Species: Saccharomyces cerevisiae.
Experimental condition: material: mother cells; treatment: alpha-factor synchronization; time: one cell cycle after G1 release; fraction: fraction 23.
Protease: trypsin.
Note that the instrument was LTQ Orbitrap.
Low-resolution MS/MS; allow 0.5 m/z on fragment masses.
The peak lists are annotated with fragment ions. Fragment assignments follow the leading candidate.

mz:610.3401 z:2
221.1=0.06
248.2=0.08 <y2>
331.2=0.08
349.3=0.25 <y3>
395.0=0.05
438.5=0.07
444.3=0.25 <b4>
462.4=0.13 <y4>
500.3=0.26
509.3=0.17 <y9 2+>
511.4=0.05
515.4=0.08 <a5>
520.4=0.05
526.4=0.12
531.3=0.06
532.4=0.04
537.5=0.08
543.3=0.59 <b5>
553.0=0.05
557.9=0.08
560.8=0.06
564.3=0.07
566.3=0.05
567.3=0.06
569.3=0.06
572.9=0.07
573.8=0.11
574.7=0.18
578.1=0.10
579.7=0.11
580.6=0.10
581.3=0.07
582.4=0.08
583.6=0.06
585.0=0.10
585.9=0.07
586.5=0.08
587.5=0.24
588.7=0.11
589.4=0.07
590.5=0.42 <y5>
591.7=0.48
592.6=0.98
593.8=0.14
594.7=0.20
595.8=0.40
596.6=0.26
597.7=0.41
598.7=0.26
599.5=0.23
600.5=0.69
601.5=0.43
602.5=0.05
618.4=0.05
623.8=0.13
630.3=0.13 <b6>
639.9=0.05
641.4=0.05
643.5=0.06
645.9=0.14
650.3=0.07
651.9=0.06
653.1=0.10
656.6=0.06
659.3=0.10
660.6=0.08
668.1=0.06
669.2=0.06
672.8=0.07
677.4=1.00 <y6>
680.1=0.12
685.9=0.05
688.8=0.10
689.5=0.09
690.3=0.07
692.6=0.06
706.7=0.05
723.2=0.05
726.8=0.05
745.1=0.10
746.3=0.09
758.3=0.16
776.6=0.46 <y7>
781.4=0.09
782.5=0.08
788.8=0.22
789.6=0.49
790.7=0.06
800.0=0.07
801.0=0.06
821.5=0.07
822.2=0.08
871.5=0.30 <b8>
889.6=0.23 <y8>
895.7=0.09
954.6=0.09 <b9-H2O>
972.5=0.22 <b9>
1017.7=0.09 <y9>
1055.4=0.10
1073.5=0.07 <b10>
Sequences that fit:
#1 AMQLVSQLTTK: very high, 99%
Mods: none
Bonds covered: 9 of 10
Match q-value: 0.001
Species: Saccharomyces cerevisiae
Stretches of unproven order: A1-M2